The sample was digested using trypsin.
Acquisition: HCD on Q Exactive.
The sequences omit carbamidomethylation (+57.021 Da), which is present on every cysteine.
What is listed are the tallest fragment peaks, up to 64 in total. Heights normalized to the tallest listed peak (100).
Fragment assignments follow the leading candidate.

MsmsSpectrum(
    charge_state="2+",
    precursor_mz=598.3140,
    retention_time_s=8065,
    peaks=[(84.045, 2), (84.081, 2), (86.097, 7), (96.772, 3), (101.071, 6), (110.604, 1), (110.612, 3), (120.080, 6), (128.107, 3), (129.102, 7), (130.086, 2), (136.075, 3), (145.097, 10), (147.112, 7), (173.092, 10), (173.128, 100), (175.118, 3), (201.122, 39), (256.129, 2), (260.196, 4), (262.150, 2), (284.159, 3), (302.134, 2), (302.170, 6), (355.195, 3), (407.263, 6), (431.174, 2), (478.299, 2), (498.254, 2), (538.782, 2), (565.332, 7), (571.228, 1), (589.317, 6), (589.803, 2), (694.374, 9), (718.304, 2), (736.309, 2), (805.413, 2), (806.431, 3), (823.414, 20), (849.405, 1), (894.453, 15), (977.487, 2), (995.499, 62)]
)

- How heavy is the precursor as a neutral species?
  M = (m/z − 1.00728) × 2 = 1194.613 Da.

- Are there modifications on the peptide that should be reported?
  No reportable modification.

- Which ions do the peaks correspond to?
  {"84.045": "imm. E-H2O", "84.081": "imm. K-NH3", "86.097": "imm. L/I", "120.080": "imm. F", "129.102": "y(1)-H2O", "130.086": "y(1)-NH3", "145.097": "internal TA-CO", "147.112": "y(1)", "173.092": "internal TA", "173.128": "a(2)", "201.122": "b(2)", "260.196": "y(2)", "284.159": "b(3)-H2O", "302.134": "internal TAE", "302.170": "b(3)", "355.195": "b(4)-H2O", "407.263": "y(3)", "431.174": "internal TAEE", "478.299": "y(4)", "498.254": "y(9)²⁺", "538.782": "y(10)-H2O²⁺", "565.332": "y(5)", "589.803": "parent-NH3²⁺", "694.374": "y(6)", "805.413": "y(7)-H2O", "823.414": "y(7)", "894.453": "y(8)", "977.487": "y(9)-H2O", "995.499": "y(9)"}

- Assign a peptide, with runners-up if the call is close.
  #1 TVTAEESAFLK (firm)

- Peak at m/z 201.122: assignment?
  m/z 201.122 = b(2); the first 2 residues (TV), charge 1+.

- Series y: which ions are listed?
  y1, y2, y3, y4, y5, y6, y7, y8 and y9.

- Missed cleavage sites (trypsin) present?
  Count: 0.